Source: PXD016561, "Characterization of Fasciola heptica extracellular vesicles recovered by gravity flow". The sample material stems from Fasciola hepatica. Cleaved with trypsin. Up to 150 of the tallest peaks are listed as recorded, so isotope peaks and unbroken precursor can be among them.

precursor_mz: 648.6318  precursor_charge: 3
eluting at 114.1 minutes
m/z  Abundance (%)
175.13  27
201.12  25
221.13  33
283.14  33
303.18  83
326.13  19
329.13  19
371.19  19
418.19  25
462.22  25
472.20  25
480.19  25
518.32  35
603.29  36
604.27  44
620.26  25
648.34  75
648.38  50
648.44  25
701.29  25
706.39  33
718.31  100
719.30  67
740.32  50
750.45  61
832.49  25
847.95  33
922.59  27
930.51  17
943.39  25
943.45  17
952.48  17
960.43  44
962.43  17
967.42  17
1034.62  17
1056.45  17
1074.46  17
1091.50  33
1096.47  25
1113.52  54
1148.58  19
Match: FYSVNELMELDNADQR, good
Modifications: none; Chemical formula: C83H126N22O30S; Theoretical neutral mass: 1942.8731 Da; Explained intensity: 35%; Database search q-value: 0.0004; Taxon: Fasciola hepatica; Measured neutral mass: 1942.874 Da; Stretches of unproven order: F1-E6, E9-L10, N12-D14, Q15-R16
Annotated peaks: 303.18 -> y2, 603.29 -> y5, 718.31 -> y6, 960.43 -> y8, 1091.50 -> y9, 740.32 -> b6, 701.29 -> y6-NH3, 472.20 -> y8-NH3^2, 1074.46 -> y9-NH3, 967.42 -> b8-NH3, 1096.47 -> b9-NH3, 283.14 -> a2